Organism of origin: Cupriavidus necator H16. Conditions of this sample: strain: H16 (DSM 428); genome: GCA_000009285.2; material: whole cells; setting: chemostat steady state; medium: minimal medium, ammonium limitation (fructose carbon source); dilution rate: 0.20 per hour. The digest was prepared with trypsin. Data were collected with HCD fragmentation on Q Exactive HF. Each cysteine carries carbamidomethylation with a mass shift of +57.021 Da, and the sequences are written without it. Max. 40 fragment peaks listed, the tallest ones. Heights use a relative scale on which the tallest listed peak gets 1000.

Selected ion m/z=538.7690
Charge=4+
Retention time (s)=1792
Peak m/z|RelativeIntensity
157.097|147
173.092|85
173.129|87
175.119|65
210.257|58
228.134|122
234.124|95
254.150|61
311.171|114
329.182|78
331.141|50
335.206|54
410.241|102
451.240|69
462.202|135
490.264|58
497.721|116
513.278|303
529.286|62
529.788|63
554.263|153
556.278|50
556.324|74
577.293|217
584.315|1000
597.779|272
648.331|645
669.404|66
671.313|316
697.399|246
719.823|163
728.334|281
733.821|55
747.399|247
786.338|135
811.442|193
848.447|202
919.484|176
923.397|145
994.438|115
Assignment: NRIEAINFSLAHDDGQSHK
Posterior probability: 99%
Monoisotopic mass: 2151.0457 Da; Mass error: +0.5 ppm; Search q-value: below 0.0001; From protein: Putative phosphoenolpyruvate synthase regulatory protein (H16_A2039, Q0KA32); Location: 118-136; Species: Cupriavidus necator
Fragment assignments: y_8 2+ 462.202, y_9 2+ 497.721, b_4 513.278, y_10 2+ 554.263, y_5 556.278, a_5 556.324, b_5 584.315, y_11 2+ 597.779, a_6 669.404, y_6 671.313, b_6 697.399, y_13-NH3 2+ 719.823, y_13 2+ 728.334, y_7 786.338, b_7 811.442, y_8 923.397, y_9 994.438
Probably co-isolated: GVATVASSLDR/2 at m/z 538.29, with b_2 157.097, y_1 175.119, b_3 228.134, b_4 329.182, y_4 490.264, y_5 577.293, y_6 648.331, y_7 747.399, y_8 848.447, y_9 919.484